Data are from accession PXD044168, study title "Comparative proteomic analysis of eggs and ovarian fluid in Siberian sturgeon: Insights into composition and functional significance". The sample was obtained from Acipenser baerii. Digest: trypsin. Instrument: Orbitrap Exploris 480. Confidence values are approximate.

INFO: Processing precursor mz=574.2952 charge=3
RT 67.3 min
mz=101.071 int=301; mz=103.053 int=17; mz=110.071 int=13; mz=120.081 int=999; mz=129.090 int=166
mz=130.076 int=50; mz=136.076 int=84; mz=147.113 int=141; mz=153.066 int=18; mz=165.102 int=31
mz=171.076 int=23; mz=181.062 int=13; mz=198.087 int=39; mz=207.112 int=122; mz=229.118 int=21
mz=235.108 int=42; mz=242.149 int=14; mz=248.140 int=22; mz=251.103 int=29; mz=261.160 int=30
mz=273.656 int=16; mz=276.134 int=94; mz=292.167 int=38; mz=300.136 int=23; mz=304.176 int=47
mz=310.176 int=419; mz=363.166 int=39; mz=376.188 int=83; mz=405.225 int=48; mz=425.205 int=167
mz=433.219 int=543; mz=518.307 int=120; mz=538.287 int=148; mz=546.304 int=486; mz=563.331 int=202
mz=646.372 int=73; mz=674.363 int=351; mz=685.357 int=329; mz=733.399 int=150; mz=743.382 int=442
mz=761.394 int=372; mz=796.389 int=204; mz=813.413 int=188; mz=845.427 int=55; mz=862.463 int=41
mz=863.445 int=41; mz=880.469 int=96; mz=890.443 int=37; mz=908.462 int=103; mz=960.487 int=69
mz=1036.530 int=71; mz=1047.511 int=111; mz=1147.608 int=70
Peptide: RFEIQSFQFLDYK (confidence 0.99)
Backbone bonds with an ion: 11 of 12
Order not fixed by the main ion series: R1-F2
Labelled peaks: 101.071 -> imm. Q; 120.081 -> imm. F; 136.076 -> imm. Y; 147.113 -> y1; 207.112 -> SF-CO internal; 229.118 -> LD internal; 235.108 -> SF internal; 242.149 -> IQ internal; 248.140 -> FQ-CO internal; 261.160 -> FL internal; 273.656 -> b4^2+; 276.134 -> FQ internal; 292.167 -> y2-H2O; 304.176 -> b2; 310.176 -> y2; 363.166 -> QSF internal; 376.188 -> FLD internal; 405.225 -> a3; 425.205 -> y3; 433.219 -> b3; 518.307 -> a4; 538.287 -> y4; 546.304 -> b4; 646.372 -> a5; 674.363 -> b5; 685.357 -> y5; 733.399 -> a6; 743.382 -> b6-H2O; 761.394 -> b6; 796.389 -> y6-NH3; 813.413 -> y6; 880.469 -> a7; 908.462 -> b7; 960.487 -> y7; 1036.530 -> b8; 1047.511 -> y8